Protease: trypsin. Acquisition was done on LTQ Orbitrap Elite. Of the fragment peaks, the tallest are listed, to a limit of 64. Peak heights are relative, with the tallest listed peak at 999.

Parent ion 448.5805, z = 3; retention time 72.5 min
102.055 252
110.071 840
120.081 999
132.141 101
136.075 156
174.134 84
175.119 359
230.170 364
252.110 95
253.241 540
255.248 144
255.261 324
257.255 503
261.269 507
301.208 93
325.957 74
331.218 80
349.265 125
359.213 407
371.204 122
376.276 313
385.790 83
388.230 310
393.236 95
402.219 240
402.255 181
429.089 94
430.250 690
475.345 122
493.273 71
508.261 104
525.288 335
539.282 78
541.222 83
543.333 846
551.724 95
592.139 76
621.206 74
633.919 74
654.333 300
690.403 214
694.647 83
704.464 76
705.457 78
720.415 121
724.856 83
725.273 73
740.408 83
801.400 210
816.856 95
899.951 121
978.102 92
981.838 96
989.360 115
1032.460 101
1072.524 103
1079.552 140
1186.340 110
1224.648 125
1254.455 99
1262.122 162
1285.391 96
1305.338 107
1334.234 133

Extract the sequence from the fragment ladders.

The neutral mass calculated from the precursor m/z 448.5805 and charge 3+ is 1342.720 Da.

y ladder, read from the C-terminal end, beginning with water plus a proton (19.018):
y1 175.119: +156.101 = R
y3 388.230: +213.111 = a gap (could be G + R, or N + V, in either order)
y4 525.288: +137.058 = H
y5 654.333: +129.045 = E
y6 801.400: +147.067 = F
Step from the final y ion to the whole peptide (MH+): 542.33 = an unread stretch

The b ladder begins at 1.007 (a proton) and is read from the N-terminus:
b1 359.213: +358.206 = E with the terminal +229.16
b2 430.250: +71.037 = A
b3 543.333: +113.083 = L/I
b4 690.403: +147.070 = F

Partial sequence: (tmt)-EALFEH{213.111}R. I and L are not distinguished.

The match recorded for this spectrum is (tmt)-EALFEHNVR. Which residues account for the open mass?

213.111 = NV (calculated 213.111)
The whole peptide comes to 1342.720 Da, against 1342.720 measured.

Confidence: firm
Fragment assignments:
ion	m/z
immonium E	102.055
immonium H	110.071
immonium F	120.081
y1	175.119
intact tag	230.170
internal HN	252.110
a1	331.218
b1	359.213
y3-NH3	371.204
y3	388.230
a2	402.255
b2	430.250
y4-NH3	508.261
y4	525.288
b3	543.333
y5	654.333
b4	690.403
y6	801.400